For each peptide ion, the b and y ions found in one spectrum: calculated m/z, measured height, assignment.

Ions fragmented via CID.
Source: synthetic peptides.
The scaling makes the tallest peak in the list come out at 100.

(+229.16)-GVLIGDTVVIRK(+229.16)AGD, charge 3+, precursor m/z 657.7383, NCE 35
m/z 287.192 (I=3) b1
m/z 386.260 (I=6) b2
m/z 444.777 (I=1) y6++
m/z 494.311 (I=2) y7++
m/z 499.344 (I=12) b3
m/z 543.845 (I=5) y8++
m/z 594.369 (I=100) y9++
m/z 612.428 (I=9) b4
m/z 619.361 (I=19) y4
m/z 669.450 (I=2) b5
m/z 676.927 (I=3) b11++
m/z 680.393 (I=6) y11++
m/z 736.935 (I=7) y12++
m/z 784.477 (I=39) b6
m/z 793.477 (I=12) y13++
m/z 843.012 (I=3) y14++
m/z 885.524 (I=6) b7
m/z 888.546 (I=1) y6
m/z 984.593 (I=3) b8
m/z 987.615 (I=2) y7
m/z 1083.661 (I=2) b9
m/z 1187.731 (I=1) y9
m/z 1359.779 (I=1) y11

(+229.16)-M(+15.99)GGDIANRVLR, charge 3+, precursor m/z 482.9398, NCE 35
m/z 421.272 (I=100) y7++
m/z 543.373 (I=6) y4
m/z 606.275 (I=19) b4
m/z 636.850 (I=6) b10++

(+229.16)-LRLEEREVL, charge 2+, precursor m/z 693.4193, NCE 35
m/z 231.170 (I=1) y2
m/z 343.254 (I=6) b1
m/z 360.213 (I=2) y3
m/z 371.245 (I=4) b4++
m/z 435.766 (I=7) b5++
m/z 444.245 (I=2) y7++
m/z 499.355 (I=18) b2
m/z 513.817 (I=32) b6++
m/z 516.314 (I=40) y4
m/z 522.296 (I=3) y8++
m/z 578.338 (I=100) b7++
m/z 612.439 (I=11) b3
m/z 627.872 (I=40) b8++
m/z 645.357 (I=88) y5
m/z 741.482 (I=95) b4
m/z 774.399 (I=5) y6
m/z 870.525 (I=36) b5
m/z 887.483 (I=20) y7
m/z 1026.626 (I=3) b6
m/z 1043.584 (I=2) y8

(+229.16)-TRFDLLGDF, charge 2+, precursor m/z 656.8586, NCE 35
m/z 375.211 (I=21) b4++
m/z 431.753 (I=4) b5++
m/z 487.319 (I=2) b2
m/z 488.295 (I=7) b6++
m/z 491.753 (I=7) y8++
m/z 516.806 (I=4) b7++
m/z 564.303 (I=2) y5
m/z 574.319 (I=100) b8++
m/z 634.387 (I=3) b3
m/z 749.414 (I=5) b4
m/z 862.498 (I=2) b5
m/z 975.582 (I=2) b6
m/z 1032.604 (I=1) b7
m/z 1147.631 (I=1) b8